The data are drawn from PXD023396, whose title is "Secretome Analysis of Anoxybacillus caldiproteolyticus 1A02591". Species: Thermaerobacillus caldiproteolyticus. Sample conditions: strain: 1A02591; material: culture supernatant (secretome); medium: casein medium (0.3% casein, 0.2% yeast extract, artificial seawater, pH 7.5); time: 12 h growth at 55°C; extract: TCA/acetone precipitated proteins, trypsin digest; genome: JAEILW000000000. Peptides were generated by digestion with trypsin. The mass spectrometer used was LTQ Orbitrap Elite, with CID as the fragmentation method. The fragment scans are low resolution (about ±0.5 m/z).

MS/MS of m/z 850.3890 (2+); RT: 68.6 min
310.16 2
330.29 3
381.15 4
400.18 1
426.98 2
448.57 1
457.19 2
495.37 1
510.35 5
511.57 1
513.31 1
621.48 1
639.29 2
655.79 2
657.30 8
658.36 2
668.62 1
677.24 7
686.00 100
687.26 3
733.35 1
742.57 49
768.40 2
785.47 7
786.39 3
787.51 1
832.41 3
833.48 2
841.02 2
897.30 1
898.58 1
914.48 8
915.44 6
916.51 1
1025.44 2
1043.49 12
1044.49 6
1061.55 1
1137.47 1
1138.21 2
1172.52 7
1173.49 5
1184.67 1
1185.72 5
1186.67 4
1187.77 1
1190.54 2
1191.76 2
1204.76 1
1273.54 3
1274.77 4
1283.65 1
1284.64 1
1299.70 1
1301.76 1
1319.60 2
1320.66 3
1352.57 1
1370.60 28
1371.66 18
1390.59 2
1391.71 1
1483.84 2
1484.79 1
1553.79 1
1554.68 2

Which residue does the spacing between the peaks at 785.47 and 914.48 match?
Here the gap is 129.01, a match for glutamate (E) with its residue mass of 129.04.

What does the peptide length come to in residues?
14 residues long.

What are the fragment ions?
310.16 y2
381.15 y3
785.47 y6
914.48 y7
1273.54 y10
1370.60 y11
686.00 y11^2+
742.57 y12^2+
330.29 b3
786.39 b7
915.44 b8
1190.54 b10
1319.60 b11
1390.59 b12
657.30 y5 or b6
1043.49 y8 or b9
787.51 b7 M+1
916.51 b8 M+1
1371.66 y11 M+1
1391.71 b12 M+1

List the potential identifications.
SELPTEEEQFEAYK
Probability: 0.99
Close rivals: none